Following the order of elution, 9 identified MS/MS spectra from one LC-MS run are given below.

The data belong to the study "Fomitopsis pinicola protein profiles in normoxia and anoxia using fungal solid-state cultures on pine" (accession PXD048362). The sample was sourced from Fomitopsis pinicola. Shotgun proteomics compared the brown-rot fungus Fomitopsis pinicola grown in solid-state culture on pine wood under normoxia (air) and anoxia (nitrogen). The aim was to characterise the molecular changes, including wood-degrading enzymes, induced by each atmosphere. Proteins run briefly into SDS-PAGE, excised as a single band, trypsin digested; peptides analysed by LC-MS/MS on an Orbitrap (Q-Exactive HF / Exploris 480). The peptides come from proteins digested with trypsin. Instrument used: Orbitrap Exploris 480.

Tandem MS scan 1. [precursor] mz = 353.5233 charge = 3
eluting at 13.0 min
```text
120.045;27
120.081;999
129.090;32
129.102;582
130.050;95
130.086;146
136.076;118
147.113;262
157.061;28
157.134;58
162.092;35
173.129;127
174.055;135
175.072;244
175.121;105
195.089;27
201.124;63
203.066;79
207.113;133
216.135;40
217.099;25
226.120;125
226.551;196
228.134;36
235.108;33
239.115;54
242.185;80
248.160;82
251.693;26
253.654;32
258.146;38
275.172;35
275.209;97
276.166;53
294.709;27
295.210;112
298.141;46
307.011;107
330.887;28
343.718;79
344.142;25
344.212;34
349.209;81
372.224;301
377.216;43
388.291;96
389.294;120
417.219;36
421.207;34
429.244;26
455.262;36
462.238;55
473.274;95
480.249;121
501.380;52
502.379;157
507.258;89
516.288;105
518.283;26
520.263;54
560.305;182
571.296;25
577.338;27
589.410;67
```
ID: SKTYVMTTK (90%)
Modifications: none | Calculated mass: 1057.5478 Da | Error: +0.3 ppm | Stretches of unproven order: S1-K2, T3-Y4, V5-M6
Fragment assignments:
mz,ion
129.102,y1-H2O
130.086,y1-NH3
136.076,Imm-Y
147.113,y1
216.135,b2
248.160,y2
349.209,y3
462.238,b4-H2O
480.249,b4

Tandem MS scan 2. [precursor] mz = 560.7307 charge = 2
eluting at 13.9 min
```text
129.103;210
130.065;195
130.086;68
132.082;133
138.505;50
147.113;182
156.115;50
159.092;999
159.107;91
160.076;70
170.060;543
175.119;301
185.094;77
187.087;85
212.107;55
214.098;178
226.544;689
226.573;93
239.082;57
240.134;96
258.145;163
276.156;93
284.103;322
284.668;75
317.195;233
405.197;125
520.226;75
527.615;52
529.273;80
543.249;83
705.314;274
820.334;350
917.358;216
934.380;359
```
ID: WNDGQDEEK (99%)
Modifications: none | Calculated mass: 1119.4469 Da | Error: -0.0 ppm | Stretches of unproven order: G4-Q5
Fragment assignments:
mz,ion
129.103,y1-H2O
130.086,y1-NH3
147.113,y1
159.092,Imm-W
258.145,y2-H2O
276.156,y2
284.103,b2-NH3
405.197,y3
520.226,y4
705.314,y6
820.334,y7
917.358,y8-NH3
934.380,y8

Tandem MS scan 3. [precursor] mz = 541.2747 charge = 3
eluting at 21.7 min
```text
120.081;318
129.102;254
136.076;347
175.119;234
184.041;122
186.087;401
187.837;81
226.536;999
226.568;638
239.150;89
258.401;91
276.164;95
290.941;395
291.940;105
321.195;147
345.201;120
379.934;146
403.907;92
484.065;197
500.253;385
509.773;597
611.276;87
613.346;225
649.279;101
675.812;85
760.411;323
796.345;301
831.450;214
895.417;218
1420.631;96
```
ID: QKQDQYAFISHTR (99%)
Modifications: none | Calculated mass: 1620.8009 Da | Error: +0.9 ppm | Stretches of unproven order: Q1-D4, Q5-Y6, I9-H11
Fragment assignments:
mz,ion
120.081,b2-H2O²⁺
136.076,Imm-Y
175.119,y1
239.150,b2-H2O
276.164,y2
500.253,b4
611.276,b5-NH3
613.346,y5
760.411,y6
831.450,y7

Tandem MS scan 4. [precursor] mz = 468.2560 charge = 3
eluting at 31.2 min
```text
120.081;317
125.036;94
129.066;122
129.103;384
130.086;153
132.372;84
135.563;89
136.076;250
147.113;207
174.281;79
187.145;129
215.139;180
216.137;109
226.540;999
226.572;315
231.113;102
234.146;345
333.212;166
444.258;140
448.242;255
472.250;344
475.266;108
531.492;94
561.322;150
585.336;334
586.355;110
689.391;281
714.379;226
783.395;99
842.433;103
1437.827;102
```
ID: VRDTLEQIDVSK (99%)
Modifications: none | Calculated mass: 1401.7464 Da | Error: -0.1 ppm | Stretches of unproven order: V1-T4
Fragment assignments:
mz,ion
120.081,b2-NH3²⁺
129.103,y1-H2O
130.086,y1-NH3
147.113,y1
187.145,internal TL-CO
215.139,internal TL
216.137,y2-H2O
234.146,y2
333.212,y3
444.258,a4
448.242,y4
472.250,b4
561.322,y5
585.336,b5
689.391,y6
714.379,b6
842.433,b7

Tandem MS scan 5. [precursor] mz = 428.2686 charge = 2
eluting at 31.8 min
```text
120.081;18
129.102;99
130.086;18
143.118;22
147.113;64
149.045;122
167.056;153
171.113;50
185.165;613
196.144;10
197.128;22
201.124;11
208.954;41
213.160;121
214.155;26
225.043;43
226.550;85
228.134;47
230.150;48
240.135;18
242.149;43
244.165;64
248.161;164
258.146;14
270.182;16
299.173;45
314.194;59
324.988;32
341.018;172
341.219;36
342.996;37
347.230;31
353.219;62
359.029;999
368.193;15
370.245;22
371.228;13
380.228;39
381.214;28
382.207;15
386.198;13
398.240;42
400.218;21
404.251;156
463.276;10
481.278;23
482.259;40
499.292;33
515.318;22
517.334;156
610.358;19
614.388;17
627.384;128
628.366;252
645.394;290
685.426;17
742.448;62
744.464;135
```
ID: IGAVSALPK (90%)
Modifications: none | Calculated mass: 854.5226 Da | Error: +0.1 ppm | Stretches of unproven order: S5-A6
Fragment assignments:
mz,ion
129.102,y1-H2O
130.086,y1-NH3
143.118,a2
147.113,y1
171.113,b2
214.155,a3
242.149,b3
244.165,y2
341.219,b4
481.278,b6-H2O
499.292,b6
515.318,y5
614.388,y6
685.426,y7
742.448,y8

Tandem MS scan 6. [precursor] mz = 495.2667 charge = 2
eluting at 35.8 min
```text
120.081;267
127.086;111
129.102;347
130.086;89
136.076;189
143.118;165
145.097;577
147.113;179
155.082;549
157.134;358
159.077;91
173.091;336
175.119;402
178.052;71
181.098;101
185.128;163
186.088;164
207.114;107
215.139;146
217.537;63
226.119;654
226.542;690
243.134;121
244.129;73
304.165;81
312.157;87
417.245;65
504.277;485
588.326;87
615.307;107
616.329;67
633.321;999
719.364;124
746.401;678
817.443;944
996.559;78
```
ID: ATALESLER (99%)
Modifications: none | Calculated mass: 988.5189 Da | Error: -0.1 ppm | Stretches of unproven order: A1-T2
Fragment assignments:
mz,ion
145.097,a2
155.082,b2-H2O
157.134,internal AL-CO
173.091,b2
175.119,y1
185.128,internal AL
215.139,internal LE-CO
226.119,b3-H2O
243.134,internal LE
244.129,b3
304.165,y2
417.245,y3
504.277,y4
615.307,y5-H2O
633.321,y5
746.401,y6
817.443,y7

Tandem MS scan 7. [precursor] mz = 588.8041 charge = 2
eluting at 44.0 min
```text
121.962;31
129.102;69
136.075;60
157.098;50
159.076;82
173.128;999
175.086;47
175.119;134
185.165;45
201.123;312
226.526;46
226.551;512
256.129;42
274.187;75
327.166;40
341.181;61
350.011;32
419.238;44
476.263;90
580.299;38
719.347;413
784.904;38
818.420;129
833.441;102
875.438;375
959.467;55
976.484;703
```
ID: SITGVENGPFR (99%)
Modifications: none | Calculated mass: 1175.5935 Da | Error: +0.1 ppm | Stretches of unproven order: S1-I2, E6-N7, P9-F10
Fragment assignments:
mz,ion
129.102,internal GV-CO
157.098,internal GV
159.076,internal TG
173.128,a2
175.119,y1
201.123,b2
341.181,b4-H2O
419.238,y3
476.263,y4
719.347,y6
818.420,y7
875.438,y8
959.467,y9-NH3
976.484,y9

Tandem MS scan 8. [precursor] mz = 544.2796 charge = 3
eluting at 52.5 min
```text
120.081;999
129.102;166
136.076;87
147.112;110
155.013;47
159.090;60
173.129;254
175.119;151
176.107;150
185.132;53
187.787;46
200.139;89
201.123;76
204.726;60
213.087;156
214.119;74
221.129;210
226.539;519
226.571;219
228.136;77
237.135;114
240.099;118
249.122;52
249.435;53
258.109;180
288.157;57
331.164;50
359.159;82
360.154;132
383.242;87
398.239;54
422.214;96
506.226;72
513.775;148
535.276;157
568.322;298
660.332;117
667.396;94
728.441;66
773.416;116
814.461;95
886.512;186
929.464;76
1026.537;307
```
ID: FTEQVPDFVGQHVK (99%)
Modifications: none | Calculated mass: 1629.8151 Da | Error: +1.1 ppm | Stretches of unproven order: F1-T2, E3-Q4, P6-D7, G10-Q11, H12-V13
Fragment assignments:
mz,ion
120.081,Imm-F
129.102,y1-H2O
147.112,y1
200.139,internal QV-CO
213.087,internal PD
221.129,a2
228.136,internal QV
237.135,internal HV
240.099,internal EQ-H2O
249.122,b2
258.109,internal EQ
359.159,internal TEQ
360.154,b3-H2O
383.242,y3
422.214,internal VGQH
506.226,b4
513.775,y9²⁺
568.322,y5
667.396,y6
814.461,y7
1026.537,y9

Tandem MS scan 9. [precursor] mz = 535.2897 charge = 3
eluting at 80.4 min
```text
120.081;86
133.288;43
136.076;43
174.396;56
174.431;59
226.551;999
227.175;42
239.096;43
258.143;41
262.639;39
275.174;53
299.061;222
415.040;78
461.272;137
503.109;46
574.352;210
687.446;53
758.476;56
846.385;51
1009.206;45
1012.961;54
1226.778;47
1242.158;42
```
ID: SSGLESVGEAILSVQK (90%)
Modifications: none | Calculated mass: 1602.8465 Da | Error: +0.5 ppm | Stretches of unproven order: S1-E9, S13-V14, Q15-K16
Fragment assignments:
mz,ion
258.143,y2-NH3
275.174,y2
461.272,y4
574.352,y5
687.446,y6
758.476,y7
846.385,b9